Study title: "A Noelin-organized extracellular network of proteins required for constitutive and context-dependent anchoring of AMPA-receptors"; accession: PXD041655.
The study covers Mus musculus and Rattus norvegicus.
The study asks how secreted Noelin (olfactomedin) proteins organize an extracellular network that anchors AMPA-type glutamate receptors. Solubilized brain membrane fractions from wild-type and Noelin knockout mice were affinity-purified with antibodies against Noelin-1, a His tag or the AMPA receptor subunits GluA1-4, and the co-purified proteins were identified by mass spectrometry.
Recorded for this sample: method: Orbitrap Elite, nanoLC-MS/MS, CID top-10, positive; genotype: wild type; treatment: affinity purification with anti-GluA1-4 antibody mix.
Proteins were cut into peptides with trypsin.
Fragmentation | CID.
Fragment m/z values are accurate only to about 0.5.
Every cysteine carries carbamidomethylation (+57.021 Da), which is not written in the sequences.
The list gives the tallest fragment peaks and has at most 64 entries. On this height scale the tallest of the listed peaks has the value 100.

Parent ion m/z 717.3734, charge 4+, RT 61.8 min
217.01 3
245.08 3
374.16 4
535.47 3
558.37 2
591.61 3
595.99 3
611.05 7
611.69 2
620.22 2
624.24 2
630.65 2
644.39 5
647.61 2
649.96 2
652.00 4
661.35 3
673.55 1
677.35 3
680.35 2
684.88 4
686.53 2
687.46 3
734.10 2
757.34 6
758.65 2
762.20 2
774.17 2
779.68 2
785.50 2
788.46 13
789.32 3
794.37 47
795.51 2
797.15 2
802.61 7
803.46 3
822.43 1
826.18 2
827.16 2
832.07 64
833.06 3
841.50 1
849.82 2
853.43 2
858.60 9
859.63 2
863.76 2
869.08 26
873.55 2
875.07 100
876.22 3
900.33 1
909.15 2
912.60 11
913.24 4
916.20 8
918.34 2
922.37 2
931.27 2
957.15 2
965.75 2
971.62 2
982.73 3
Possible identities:
#1 MLEID[Dehydrated]PQKVNIHGGAVSLGHPIGMSGAR	60%
#2 MLE[Dehydrated]IDPQKVNIHGGAVSLGHPIGMSGAR	15%
#3 MLEIDPQKVNIHGGAVS[Dehydrated]LGHPIGMSGAR	5%
Measured neutral mass: 2865.464 Da
Matched peaks, taking the likeliest candidate:
  788.46 y8
  734.10 y16++
  802.61 y17++
  858.60 y18++
  916.20 y19++
  965.75 y20++
  794.37 y24+++
  832.07 y25+++
  875.07 y26+++
  912.60 y27+++
  245.08 b2
  374.16 b3
  971.62 b19++
  789.32 y8 iso1